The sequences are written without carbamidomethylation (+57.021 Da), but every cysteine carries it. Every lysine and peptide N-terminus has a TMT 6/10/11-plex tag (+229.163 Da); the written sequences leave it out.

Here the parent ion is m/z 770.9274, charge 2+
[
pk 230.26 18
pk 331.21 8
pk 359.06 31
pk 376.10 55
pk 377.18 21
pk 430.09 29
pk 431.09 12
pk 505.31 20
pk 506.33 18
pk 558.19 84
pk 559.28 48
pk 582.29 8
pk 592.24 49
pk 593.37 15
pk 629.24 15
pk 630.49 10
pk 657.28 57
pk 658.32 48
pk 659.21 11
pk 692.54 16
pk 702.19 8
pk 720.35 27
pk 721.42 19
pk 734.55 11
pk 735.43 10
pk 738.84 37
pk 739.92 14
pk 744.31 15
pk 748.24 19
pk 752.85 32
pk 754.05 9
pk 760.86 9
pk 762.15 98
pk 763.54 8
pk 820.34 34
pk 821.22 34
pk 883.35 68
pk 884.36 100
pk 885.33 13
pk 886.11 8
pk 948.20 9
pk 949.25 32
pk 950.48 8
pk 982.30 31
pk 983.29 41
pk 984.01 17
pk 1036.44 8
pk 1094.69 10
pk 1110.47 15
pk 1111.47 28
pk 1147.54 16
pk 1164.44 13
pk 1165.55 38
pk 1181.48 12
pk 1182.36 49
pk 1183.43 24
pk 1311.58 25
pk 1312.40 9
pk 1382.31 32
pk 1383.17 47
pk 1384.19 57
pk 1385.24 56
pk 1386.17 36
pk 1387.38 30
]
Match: EAQVYQSEK selected as M+1
Match probability: 90%
Next best: EFSCVALEK, 5%
Different peptides fit this precursor.
PTMs: only the fixed ones
Chemical formula: C62[13C]8H112N14[15N]2O22
Calculated monoisotopic mass: 1538.8346 Da
Intensity explained: 38%
Bonds covered: 8 of 8
Neutral mass: 1539.840 Da (M+1 peak)
Stretches of unproven order: none
Interpreted peaks (first sequence): y1 (376.10); y2 (505.31); y3 (592.24); y4 (720.35); y5 (883.35); y6 (982.30); y7 (1110.47); y8 (1181.48); b1 (359.06); b2 (430.09); b3 (558.19); b4 (657.28); b5 (820.34); b8 (1164.44); a1 (331.21); a4 (629.24); p-17(2+) (762.15); b2 iso1 (431.09); y3 iso1 (593.37)

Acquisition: The study covers Homo sapiens and Mus musculus. Sample details: material: hippocampus; tmt channels: Ubqln2 knockout and wild type littermates mixed; method: TMT10-plex SPS-MS3, Orbitrap Fusion; fraction: 10. Proteins were proteolysed with trypsin. Dissociation method: CID. Fragment m/z values are accurate only to about 0.5.